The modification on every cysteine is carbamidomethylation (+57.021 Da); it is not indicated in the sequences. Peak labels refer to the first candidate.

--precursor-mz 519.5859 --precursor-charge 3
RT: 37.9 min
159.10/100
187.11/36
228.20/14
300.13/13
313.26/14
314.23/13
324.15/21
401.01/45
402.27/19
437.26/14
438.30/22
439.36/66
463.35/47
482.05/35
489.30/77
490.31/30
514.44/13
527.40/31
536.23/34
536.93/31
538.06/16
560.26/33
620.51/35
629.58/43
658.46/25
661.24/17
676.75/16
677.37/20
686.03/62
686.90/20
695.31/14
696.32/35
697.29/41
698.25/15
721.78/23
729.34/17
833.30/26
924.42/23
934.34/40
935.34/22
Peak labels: 402.27 [y3]; 489.30 [y4]; 560.26 [y5]; 661.24 [y6]; 833.30 [y8]; 934.34 [y9]; 536.23 [y10++]; 629.58 [y11++]; 686.03 [y12++]; 721.78 [y13++]; 187.11 [b2]; 300.13 [b3]; 676.75 [y12-H2O++]; 159.10 [Imm-W]; 490.31 [y4 M+1]; 935.34 [y9 M+1]
Rank 1: N[Deamidated]ALWHTGDTASQVR
Reliability: probable
Modified residues: deamidation on N1
Formula: C66H101N21O23
Calculated mass: 1555.7379 Da
Mass error: -1.3 ppm
Matched intensity: 49%
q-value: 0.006
Protein match: Cartilage oligomeric matrix protein (COMP, A0A8D2BJ94)
Location: 653-666
Stretches of unproven order: G7-D8, Q12-R14

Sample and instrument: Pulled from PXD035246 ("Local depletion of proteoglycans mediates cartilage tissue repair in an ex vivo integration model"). The sample was taken from Sus scrofa domesticus. Experimental condition: material: articular cartilage explant; medium: SILAC DMEM with 10% dialyzed FBS, heavy arginine and lysine. Digested with trypsin. Data were collected with HCD fragmentation on Orbitrap Fusion Lumos. Fragment masses are of low resolution, good to about 0.5 m/z.